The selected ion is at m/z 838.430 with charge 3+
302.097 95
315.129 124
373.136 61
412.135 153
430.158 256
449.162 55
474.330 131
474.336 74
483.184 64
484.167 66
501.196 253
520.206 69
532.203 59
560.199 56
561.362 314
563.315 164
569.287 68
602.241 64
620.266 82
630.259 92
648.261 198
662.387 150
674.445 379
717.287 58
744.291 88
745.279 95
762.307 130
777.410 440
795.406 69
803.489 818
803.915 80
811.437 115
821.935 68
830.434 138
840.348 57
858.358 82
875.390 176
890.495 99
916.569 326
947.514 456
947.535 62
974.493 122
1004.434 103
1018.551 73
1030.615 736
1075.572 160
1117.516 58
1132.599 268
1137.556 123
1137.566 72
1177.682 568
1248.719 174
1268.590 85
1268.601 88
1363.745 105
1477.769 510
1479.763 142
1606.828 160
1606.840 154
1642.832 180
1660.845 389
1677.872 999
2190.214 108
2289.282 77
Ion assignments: y(5) at 563.315, y(6) at 662.387, y(7) at 777.410, b(9) at 811.437, y(8) at 890.495, y(9) at 947.514, b(10) at 974.493, y(10) at 1018.551, y(11) at 1075.572, y(12) at 1132.599, b(11) at 1137.556, b(12) at 1268.601
Suggested sequence: LGVTNPGTAYYMLGGAGLDVTSVTR, very high
Modified residues: none; Cleavages seen: 12 of 24; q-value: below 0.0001; From protein: T9SS C-terminal target domain-containing protein (D1632_04700, A0A3M7LCL1); Position in protein: 196-220; Species: Chryseobacterium nematophagum; Neutral mass: 2512.268 Da; Stretches of unproven order: L1-A9, T21-R25

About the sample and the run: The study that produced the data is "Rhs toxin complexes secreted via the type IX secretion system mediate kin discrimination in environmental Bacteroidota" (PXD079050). Origin (species): Chryseobacterium nematophagum. Sample conditions: material: culture supernatant (secreted proteins); genotype: wild type; time: overnight culture; extract: TCA precipitation. The proteins had been digested by trypsin. Which instrument? timsTOF HT.